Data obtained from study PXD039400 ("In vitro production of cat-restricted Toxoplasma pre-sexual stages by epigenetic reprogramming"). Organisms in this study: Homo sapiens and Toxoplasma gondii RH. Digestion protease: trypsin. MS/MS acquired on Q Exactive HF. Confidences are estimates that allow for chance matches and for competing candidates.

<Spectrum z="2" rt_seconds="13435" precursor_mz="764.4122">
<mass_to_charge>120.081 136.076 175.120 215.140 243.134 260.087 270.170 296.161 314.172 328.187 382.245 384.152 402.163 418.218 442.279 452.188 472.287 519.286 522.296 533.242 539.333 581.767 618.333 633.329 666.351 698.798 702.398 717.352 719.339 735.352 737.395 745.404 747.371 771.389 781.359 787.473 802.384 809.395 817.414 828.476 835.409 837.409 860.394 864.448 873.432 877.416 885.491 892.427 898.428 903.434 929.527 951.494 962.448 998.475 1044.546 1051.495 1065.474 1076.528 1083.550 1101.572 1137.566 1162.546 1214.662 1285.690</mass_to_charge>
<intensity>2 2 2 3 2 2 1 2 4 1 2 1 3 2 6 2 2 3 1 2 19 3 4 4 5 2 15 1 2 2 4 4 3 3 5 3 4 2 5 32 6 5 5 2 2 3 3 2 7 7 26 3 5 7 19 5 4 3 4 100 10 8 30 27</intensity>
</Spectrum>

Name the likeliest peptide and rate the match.
EIALGDTPLSLGWR
Estimated confidence: 99%

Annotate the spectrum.
y(1) = 175.120, y(3) = 418.218, y(5) = 618.333, y(7) = 828.476, y(8) = 929.527, y(9) = 1044.546, y(10) = 1101.572, y(11) = 1214.662, y(12) = 1285.690, b(2) = 243.134, b(3) = 314.172, y(10)-H2O = 1083.550, b(3)-H2O = 296.161, a(2) = 215.140

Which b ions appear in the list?
b2 and b3.

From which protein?
TGF beta receptor associated-like protein (TGVEG_315530, A0A125YV11, Toxoplasma gondii), residues 164 to 177; it is shared, with other genes numbering 1.

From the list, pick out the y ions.
y1, y3, y5, y7, y8, y9, y10, y11 and y12.